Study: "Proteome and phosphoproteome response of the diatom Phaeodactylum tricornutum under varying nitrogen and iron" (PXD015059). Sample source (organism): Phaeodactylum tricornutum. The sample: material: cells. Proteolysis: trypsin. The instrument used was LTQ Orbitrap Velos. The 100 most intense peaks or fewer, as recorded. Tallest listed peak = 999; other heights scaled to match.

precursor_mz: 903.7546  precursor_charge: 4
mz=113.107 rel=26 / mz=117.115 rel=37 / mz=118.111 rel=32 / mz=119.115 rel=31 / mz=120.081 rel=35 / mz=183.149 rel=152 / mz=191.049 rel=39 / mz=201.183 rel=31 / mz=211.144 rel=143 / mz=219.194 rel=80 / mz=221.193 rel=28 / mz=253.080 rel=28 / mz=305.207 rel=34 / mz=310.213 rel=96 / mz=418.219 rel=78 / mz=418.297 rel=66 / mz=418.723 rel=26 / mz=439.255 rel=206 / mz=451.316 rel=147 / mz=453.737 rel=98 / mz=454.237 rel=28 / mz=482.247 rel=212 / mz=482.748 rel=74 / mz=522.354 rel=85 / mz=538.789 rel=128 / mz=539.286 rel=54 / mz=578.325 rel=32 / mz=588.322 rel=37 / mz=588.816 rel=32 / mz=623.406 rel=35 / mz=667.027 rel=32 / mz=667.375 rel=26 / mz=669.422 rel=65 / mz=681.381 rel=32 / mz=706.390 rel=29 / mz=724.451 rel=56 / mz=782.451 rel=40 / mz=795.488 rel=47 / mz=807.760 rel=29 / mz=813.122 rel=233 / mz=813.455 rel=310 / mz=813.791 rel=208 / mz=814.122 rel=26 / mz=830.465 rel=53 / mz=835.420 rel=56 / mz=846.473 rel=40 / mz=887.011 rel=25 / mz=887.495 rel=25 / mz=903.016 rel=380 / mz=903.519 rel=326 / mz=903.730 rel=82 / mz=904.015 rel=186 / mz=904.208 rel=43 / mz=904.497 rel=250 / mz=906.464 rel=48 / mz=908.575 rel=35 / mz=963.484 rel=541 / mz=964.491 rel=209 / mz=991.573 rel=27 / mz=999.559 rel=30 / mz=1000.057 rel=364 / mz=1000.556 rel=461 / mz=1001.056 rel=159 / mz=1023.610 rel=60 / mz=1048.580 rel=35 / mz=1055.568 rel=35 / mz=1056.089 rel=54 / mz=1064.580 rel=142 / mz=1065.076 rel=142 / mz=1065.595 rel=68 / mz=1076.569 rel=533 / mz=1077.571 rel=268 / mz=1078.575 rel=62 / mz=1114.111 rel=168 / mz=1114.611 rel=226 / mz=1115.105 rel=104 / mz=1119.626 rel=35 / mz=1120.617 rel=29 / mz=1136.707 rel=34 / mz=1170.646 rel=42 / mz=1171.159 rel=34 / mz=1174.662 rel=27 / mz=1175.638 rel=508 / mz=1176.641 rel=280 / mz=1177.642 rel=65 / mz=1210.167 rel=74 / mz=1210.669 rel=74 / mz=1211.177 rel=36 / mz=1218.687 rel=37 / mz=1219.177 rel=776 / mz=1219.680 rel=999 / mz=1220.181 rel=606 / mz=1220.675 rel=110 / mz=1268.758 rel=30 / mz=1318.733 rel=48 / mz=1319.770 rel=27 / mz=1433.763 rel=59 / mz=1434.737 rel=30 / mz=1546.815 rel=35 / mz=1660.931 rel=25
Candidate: (itraq8)-IC(cam)QEAGLVPIVEPEILIDGTHDLATTAK(itraq8) [0.99]
PTMs: an iTRAQ 8-plex tag on the N-terminus, carbamidomethylation on C2 and an iTRAQ 8-plex tag on K28; Elemental formula: C146[13C]14H267N39[15N]2O50S; Calculated mass: 3610.9742 Da; Bond coverage: 24 of 27; Organism: Phaeodactylum tricornutum; Precursor neutral mass: 3610.989 Da; Residues the ladder does not order: P13-E14, G19-H21
Peaks accounted for:
reporter ion 113.107
reporter ion 117.115
reporter ion 118.111
reporter ion 119.115
internal PI-CO 183.149
internal PI 211.144
internal LVP 310.213
b1+ 418.297
internal PIVE 439.255
y1+ 451.316
y2+ 522.354
b2+ 578.325
y3+ 623.406
y16+++ 667.027
internal PEILID 681.381
b3+ 706.390
y4+ 724.451
y5+ 795.488
y20+++ 813.122
y20+++ isotope 813.455
y20+++ 2nd isotope 813.791
y20+++ 3rd isotope 814.122
y13++ 830.465
b4+ 835.420
y14++ 887.011
b5+ 906.464
y6+ 908.575
b6+ 963.484
b6+ isotope 964.491
y16++ 1000.057
y16++ isotope 1000.556
y16++ 2nd isotope 1001.056
y7+ 1023.610
a7+ 1048.580
y17-H2O++ 1055.568
y17++ 1064.580
y17++ isotope 1065.076
b7+ 1076.569
b7+ isotope 1077.571
b7+ 2nd isotope 1078.575
y18++ 1114.111
y18++ isotope 1114.611
y18++ 2nd isotope 1115.105
y19++ 1170.646
b8+ 1175.638
b8+ isotope 1176.641
b8+ 2nd isotope 1177.642
y20-H2O++ 1210.167
y20-H2O++ isotope 1210.669
y20-H2O++ 2nd isotope 1211.177
y20++ 1219.177
y20++ isotope 1219.680
y20++ 2nd isotope 1220.181
y20++ 3rd isotope 1220.675
y10+ 1318.733
y11+ 1433.763
y12+ 1546.815